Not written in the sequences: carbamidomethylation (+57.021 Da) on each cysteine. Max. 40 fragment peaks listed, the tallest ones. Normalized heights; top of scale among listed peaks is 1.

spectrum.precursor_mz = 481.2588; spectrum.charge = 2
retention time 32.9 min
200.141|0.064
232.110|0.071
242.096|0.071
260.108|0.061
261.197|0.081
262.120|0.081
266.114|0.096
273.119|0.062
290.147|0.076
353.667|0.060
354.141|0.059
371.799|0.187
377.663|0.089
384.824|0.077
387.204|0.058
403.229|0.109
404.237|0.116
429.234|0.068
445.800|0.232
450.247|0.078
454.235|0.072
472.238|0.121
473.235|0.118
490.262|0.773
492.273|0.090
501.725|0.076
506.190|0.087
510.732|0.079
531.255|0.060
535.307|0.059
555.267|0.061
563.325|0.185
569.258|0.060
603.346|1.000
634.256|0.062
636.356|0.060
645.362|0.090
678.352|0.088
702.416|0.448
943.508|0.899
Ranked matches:
1. QMVLSLDR [very strong]
Molecular formula: C40H72N12O13S; Precursor mass error: -3.3 ppm; Bonds covered: 5 of 7; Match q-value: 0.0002; Protein's organism: Caulobacter vibrioides; Observed mass: 960.503 Da
Peak assignments:
200.141|0.064 none
232.110|0.071 a_2
242.096|0.071 b_2-H2O
260.108|0.061 b_2
261.197|0.081 none
262.120|0.081 none
266.114|0.096 none
273.119|0.062 y_2-NH3
290.147|0.076 y_2
353.667|0.060 none
354.141|0.059 none
371.799|0.187 none
377.663|0.089 none
384.824|0.077 none
387.204|0.058 none
403.229|0.109 y_3
404.237|0.116 none
429.234|0.068 int LSLD
445.800|0.232 none
450.247|0.078 none
454.235|0.072 none
472.238|0.121 none
473.235|0.118 y_4-NH3
490.262|0.773 y_4
492.273|0.090 none
501.725|0.076 none
506.190|0.087 none
510.732|0.079 none
531.255|0.060 none
535.307|0.059 none
555.267|0.061 none
563.325|0.185 none
569.258|0.060 none
603.346|1.000 y_5
634.256|0.062 none
636.356|0.060 none
645.362|0.090 none
678.352|0.088 none
702.416|0.448 y_6
943.508|0.899 none

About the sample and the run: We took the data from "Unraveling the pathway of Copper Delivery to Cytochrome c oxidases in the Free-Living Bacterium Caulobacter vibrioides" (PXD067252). Material from Caulobacter vibrioides NA1000 was analysed. The sample: strain: NA1000; material: whole cells. Enzyme: trypsin. The instrument was timsTOF Pro.